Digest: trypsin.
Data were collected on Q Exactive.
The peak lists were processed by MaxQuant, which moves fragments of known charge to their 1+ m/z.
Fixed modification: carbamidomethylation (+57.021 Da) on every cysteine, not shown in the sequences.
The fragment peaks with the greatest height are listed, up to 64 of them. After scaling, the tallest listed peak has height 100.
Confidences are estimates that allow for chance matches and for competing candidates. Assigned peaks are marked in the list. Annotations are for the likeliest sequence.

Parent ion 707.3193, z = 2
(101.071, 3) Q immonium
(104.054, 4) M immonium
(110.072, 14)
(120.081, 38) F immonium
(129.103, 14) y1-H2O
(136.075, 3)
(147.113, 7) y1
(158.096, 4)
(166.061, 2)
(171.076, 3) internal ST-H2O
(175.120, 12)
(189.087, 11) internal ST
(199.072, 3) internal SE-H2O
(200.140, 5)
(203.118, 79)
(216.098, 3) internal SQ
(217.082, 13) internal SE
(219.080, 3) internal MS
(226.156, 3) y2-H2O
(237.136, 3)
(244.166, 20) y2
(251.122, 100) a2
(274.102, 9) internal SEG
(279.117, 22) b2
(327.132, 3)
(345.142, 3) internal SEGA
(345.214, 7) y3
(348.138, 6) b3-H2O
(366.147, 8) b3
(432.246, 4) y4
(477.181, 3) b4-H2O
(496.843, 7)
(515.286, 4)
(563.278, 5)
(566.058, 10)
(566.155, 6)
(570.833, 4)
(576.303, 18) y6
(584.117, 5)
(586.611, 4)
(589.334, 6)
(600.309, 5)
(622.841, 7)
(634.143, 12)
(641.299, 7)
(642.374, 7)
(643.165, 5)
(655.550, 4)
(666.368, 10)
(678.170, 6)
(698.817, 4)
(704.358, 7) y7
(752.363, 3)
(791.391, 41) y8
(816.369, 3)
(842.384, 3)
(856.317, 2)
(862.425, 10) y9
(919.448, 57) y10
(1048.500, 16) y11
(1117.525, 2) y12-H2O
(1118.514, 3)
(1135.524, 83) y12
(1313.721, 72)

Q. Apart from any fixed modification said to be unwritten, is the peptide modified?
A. No reportable modification.

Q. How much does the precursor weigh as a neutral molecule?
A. 1412.624 Da; that is (m/z − 1.00728) times 2.

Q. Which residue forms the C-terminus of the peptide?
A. That is lysine (K).

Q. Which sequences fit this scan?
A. FMSEGASQGSSTPK [99%]